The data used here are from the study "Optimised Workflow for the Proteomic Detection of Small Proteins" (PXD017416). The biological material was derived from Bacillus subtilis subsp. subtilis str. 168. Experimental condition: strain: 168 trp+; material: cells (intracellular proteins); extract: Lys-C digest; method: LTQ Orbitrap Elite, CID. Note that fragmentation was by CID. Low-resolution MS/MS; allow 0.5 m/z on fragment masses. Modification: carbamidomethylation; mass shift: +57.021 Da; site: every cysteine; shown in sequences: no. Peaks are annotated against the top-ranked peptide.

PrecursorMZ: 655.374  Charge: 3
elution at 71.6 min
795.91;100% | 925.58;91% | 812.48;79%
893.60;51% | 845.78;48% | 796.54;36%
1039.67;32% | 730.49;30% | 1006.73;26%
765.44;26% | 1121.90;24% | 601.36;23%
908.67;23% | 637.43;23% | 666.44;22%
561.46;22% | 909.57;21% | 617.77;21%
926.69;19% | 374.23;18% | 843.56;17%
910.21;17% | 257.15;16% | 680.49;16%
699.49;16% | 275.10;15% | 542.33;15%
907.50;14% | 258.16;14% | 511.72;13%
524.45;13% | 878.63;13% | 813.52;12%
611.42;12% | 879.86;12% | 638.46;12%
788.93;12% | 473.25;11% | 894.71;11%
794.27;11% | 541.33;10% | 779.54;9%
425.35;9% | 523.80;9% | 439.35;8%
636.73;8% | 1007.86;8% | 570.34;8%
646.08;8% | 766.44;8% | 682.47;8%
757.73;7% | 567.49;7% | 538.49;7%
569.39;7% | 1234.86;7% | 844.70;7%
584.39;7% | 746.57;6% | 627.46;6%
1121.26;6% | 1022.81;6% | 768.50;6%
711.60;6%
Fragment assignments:
y2+ +QQ 275.10
y3+ +V 374.23
y4+ +V 473.25
y5+ +Q 601.36
y6+ +E 730.49
y7+ +L 843.56
y9+ +PV 1039.67
b5+ 570.34
b6+ +E 699.49
b7+ +I 812.48
b8+ +L 925.58
b9+ +P 1022.81
b10++ +V 561.46
b11+ +L 1234.86
b13++ +EQ 746.57
b14++ +V 795.91
b15++ +V 845.78
y5-NH3+ 584.39
b4-NH3+ 425.35
b7+ isotope 813.52
y7+ isotope 844.70
b8+ isotope 926.69
Possible peptides:
1. ITNIQEILPVLEQVVQQ - 99%
Chemical formula: C88H150N22O28
Calculated mass: 1963.0990 Da
Backbone bonds with an ion: 11 of 16